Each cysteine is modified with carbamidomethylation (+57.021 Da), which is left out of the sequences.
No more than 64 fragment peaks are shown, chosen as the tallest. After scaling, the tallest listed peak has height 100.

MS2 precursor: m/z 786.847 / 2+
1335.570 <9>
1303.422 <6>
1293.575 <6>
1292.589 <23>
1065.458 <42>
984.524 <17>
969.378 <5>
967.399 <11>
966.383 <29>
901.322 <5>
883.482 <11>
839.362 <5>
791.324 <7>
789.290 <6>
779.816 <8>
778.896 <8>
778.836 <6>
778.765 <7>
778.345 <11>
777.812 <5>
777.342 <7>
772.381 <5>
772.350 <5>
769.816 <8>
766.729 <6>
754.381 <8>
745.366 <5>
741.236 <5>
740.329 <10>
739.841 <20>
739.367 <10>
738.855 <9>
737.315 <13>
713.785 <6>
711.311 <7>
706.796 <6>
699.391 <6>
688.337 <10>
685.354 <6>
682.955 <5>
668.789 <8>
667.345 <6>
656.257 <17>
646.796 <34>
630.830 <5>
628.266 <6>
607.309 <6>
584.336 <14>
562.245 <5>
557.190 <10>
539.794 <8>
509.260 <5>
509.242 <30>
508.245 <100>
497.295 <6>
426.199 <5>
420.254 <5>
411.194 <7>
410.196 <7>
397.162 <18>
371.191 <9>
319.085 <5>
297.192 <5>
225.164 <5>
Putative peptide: VHCCVYFVPPTGH (99%)
Modifications: only the fixed ones; Chemical formula: C71H101N19O18S2; Calculated monoisotopic mass: 1571.7013 Da; Explained intensity: 39%; Bonds covered: 9 of 12; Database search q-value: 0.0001; Stretches of unproven order: P10-H13
Annotation: y4 411.194 | y5 508.245 | y6 607.309 | y7 754.381 | y11++ 668.789 | y12++ 737.315 | b3 397.162 | b4 557.190 | b5 656.257 | b7 966.383 | b8 1065.458 | a5 628.266 | precursor-NH3++ 778.345

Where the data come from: Sample details: organism: Macaca fascicularis; material: sperm. The peptides come from proteins digested with trypsin. Acquired on timsTOF Pro.